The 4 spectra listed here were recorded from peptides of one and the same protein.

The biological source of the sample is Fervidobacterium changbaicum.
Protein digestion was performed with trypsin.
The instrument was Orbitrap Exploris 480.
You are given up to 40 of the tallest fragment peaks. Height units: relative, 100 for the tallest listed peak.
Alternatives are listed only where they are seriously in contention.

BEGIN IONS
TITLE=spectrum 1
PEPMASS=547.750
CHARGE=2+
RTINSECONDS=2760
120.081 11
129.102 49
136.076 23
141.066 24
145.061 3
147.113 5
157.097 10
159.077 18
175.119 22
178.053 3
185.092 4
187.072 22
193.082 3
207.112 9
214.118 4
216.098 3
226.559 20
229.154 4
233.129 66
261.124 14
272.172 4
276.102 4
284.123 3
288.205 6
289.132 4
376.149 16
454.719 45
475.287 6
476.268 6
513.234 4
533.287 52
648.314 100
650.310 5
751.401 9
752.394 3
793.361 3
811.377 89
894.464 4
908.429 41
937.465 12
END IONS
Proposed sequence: ADPYDGGLMR
Confidence: 99%
Could also be: nothing close
Fragment annotation: {"175.12": "y1", "476.27": "y4", "533.29": "y5", "648.31": "y6", "811.38": "y7", "908.43": "y8", "454.72": "y8^2", "187.07": "b2", "284.12": "b3", "289.13": "y2-NH3", "793.36": "y7-H2O", "159.08": "a2", "233.13": "int PY-CO", "261.12": "int PY", "376.15": "int DPY", "136.08": "Y immonium"}

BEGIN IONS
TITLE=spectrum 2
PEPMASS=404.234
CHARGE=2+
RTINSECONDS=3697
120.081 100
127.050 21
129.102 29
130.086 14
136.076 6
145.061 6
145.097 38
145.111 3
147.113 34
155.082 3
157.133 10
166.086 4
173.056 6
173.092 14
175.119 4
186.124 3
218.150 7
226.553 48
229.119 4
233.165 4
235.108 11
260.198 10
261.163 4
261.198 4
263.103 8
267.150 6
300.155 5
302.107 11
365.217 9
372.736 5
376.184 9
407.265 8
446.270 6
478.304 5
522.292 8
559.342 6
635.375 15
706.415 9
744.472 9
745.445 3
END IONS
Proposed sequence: TAIDFLK
Confidence: 99%
Could also be: nothing close
Fragment annotation: {"147.11": "y1", "260.20": "y2", "407.27": "y3", "522.29": "y4", "635.38": "y5", "706.42": "y6", "173.09": "b2", "129.10": "y1-H2O", "130.09": "y1-NH3", "155.08": "b2-H2O", "145.10": "a2", "229.12": "int ID", "235.11": "int DF-CO", "263.10": "int DF", "300.16": "int AID", "376.18": "int IDF", "120.08": "F immonium"}

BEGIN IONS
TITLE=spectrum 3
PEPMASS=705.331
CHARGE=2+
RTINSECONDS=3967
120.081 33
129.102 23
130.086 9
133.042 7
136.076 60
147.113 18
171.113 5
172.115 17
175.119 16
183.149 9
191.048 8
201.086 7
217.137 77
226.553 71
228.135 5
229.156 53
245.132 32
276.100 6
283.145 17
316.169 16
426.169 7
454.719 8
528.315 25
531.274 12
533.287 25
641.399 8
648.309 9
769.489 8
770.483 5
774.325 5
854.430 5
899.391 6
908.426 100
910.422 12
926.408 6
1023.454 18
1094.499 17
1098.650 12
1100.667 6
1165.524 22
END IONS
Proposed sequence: MIAADPYDGGLMR
Confidence: 99%
Could also be: nothing close
Fragment annotation: {"175.12": "y1", "533.29": "y5", "648.31": "y6", "908.43": "y8", "454.72": "y8^2", "1023.45": "y9", "1094.50": "y10", "1165.52": "y11", "245.13": "b2", "316.17": "b3", "217.14": "a2", "171.11": "int GL", "228.14": "int GGL", "136.08": "Y immonium"}

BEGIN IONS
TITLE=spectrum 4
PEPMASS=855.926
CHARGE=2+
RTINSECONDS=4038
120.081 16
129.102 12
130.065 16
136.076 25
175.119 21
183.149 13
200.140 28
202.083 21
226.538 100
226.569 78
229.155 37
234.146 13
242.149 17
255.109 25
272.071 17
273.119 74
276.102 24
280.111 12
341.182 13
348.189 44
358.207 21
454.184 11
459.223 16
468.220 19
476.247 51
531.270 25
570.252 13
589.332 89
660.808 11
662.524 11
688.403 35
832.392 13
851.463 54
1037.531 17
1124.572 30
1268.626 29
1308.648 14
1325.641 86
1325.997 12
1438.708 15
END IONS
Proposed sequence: ASNLGGSSWYVLQNSK
Confidence: 99%
Could also be: nothing close
Fragment annotation: {"234.15": "y2", "348.19": "y3", "476.25": "y4", "589.33": "y5", "688.40": "y6", "851.46": "y7", "1037.53": "y8", "1124.57": "y9", "1268.63": "y11", "1325.64": "y12", "273.12": "b3", "129.10": "y1-H2O", "459.22": "y4-NH3", "255.11": "b3-H2O", "570.25": "b7-NH3", "202.08": "int SN", "242.15": "int LQ", "136.08": "Y immonium"}

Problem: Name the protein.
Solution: Sugar ABC transporter substrate-binding protein (CBS1_03595, A0ABX5QR18).

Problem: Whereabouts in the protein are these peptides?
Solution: MIAADPYDGGLMR (183-195), ADPYDGGLMR (186-195), ASNLGGSSWYVLQNSK (293-308), TAIDFLK (312-318).

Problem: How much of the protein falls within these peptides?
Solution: Covered residues: 36/419 (9%).